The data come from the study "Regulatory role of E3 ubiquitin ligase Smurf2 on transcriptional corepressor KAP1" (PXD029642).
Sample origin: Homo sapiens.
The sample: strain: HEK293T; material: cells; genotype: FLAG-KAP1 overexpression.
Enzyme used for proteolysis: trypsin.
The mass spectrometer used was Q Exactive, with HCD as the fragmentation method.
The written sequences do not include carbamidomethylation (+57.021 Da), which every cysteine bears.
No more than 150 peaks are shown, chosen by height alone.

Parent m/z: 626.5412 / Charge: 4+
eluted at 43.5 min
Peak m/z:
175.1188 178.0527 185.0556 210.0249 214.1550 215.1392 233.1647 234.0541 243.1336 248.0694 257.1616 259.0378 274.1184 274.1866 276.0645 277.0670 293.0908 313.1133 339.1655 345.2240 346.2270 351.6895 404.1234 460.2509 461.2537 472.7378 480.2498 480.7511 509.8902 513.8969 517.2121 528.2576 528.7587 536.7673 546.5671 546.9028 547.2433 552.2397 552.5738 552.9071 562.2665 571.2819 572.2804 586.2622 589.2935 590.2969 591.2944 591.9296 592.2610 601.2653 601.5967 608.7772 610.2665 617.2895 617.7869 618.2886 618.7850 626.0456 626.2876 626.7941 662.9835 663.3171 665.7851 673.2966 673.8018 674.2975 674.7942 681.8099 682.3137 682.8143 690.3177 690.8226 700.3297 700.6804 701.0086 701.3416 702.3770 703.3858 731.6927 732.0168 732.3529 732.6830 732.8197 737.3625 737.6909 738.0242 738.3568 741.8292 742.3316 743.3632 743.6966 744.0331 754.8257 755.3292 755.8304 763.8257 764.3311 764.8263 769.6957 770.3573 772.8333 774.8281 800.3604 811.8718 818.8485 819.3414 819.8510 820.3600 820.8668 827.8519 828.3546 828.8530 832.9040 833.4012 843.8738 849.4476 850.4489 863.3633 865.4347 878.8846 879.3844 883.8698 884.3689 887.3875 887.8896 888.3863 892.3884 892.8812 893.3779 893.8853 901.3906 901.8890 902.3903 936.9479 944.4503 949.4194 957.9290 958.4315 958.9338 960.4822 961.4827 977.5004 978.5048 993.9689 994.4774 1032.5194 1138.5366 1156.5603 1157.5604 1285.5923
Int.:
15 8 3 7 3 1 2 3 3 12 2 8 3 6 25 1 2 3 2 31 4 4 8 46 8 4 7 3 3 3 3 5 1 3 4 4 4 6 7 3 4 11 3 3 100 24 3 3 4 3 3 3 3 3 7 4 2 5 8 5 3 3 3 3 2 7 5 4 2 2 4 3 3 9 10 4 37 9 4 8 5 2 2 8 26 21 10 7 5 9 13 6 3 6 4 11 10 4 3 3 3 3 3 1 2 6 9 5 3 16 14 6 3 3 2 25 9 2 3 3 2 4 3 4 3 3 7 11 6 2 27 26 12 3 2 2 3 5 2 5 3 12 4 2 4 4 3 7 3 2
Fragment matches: no ion series assigned
Shortlist: no peptide assigned